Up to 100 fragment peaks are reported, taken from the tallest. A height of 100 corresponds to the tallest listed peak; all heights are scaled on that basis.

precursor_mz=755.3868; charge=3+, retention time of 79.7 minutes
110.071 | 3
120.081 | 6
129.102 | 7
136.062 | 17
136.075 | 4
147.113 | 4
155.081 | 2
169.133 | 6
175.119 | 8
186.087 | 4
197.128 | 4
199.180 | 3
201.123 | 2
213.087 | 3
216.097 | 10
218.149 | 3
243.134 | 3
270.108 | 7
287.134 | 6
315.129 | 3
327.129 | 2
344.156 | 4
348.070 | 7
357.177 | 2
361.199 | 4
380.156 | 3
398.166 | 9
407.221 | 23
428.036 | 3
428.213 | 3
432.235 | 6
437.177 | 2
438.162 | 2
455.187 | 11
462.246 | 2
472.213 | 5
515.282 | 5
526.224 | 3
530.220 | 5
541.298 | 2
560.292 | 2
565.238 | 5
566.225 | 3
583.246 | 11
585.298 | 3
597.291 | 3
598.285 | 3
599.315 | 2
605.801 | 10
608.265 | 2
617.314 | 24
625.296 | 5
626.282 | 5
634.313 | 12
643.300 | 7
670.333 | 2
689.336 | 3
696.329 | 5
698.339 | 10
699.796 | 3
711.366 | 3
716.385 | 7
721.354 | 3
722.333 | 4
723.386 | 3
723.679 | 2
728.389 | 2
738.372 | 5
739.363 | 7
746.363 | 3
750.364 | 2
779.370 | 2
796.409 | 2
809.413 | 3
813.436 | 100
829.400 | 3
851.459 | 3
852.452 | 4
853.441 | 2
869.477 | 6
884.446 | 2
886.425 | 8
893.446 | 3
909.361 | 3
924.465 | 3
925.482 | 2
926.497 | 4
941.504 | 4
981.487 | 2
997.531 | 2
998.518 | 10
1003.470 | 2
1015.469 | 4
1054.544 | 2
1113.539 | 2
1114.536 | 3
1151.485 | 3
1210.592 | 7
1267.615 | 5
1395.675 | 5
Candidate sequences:
#1 SQANELLIGAGPDGQPVGQAWR	0.99
Chemical formula: C98H154N30O32 | Error: +1.8 ppm | Explained intensity: 65% | Bond coverage: 17 of 21 | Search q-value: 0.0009 | Measured neutral mass: 2263.139 Da
Labelled peaks:
int. GP 155.081
int. PV-CO 169.133
y1 175.119
int. AN 186.087
int. PV 197.128
int. PD 213.087
b2 216.097
int. EL 243.134
b3-NH3 270.108
b3 287.134
int. ANE 315.129
int. GPDG 327.129
int. NEL 357.177
y2 361.199
int. PDGQ 398.166
y7²⁺ 407.221
int. ANEL 428.213
y3 432.235
b5 530.220
y4 560.292
y11-NH3²⁺ 597.291
y11²⁺ 605.801
y5 617.314
b6-H2O 625.296
b6-NH3 626.282
y12²⁺ 634.313
b6 643.300
y14-H2O²⁺ 689.336
y14²⁺ 698.339
y6 716.385
b7-H2O 738.372
b7-NH3 739.363
y15-NH3²⁺ 746.363
y7-NH3 796.409
y7 813.436
b8-H2O 851.459
b8-NH3 852.452
b8 869.477
y8-NH3 924.465
b9 926.497
y9-NH3 981.487
b10 997.531
y9 998.518
b11 1054.544
y10 1113.539
y11 1210.592
y12 1267.615
y14 1395.675

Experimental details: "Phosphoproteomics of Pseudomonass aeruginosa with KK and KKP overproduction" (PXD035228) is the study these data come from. Organism: Pseudomonas aeruginosa PAO1. Recorded for this sample: strain: PAO1; genotype: overexpression of pfkA-pfkB-pfpC (KKP) from pHERD20T; treatment: L-arabinose induction; medium: LB with ampicillin. The proteins were cleaved with trypsin. Instrument: Q Exactive HF, HCD.